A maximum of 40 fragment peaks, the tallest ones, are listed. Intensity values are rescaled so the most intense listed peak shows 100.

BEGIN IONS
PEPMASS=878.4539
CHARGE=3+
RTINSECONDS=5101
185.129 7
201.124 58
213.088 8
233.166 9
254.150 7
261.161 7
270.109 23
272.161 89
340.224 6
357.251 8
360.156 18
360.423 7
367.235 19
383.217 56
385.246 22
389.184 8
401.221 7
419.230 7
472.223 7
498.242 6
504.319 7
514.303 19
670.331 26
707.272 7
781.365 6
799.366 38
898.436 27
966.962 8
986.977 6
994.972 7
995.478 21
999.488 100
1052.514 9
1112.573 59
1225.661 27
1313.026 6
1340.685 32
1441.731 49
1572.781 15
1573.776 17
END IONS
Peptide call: SLALFLGPDFMTDLITVETADHAR (secure)
Chemical formula: C118H185N29O37S
Calculated monoisotopic mass: 2632.3207 Da
Protein match: Major vault protein beta (mvpB, P54659)
Organism: Dictyostelium discoideum
Neutral mass: 2632.340 Da
Order not fixed by the main ion series: S1-L2, F5-L6, G7-F10, T19-A20, H22-R24
Peak labels:
- int(LA), 185.129
- b_2, 201.124
- int(PD), 213.088
- int(LF-CO), 233.166
- b_3-H2O, 254.150
- int(LF), 261.161
- int(GPD), 270.109
- b_3, 272.161
- a_4, 357.251
- int(PDF), 360.156
- b_4-H2O, 367.235
- y_3, 383.217
- b_4, 385.246
- y_4, 498.242
- b_5-H2O, 514.303
- y_6, 670.331
- int(PDFMTD), 707.272
- y_7-H2O, 781.365
- y_7, 799.366
- y_8, 898.436
- y_18++, 994.972
- y_9, 999.488
- y_10, 1112.573
- y_11, 1225.661
- y_12, 1340.685
- y_13, 1441.731
- y_14, 1572.781
- y_14 iso1, 1573.776

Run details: Species of origin: Dictyostelium discoideum. Digestion was done with trypsin. The spectra come from Q Exactive, and fragmentation was by HCD.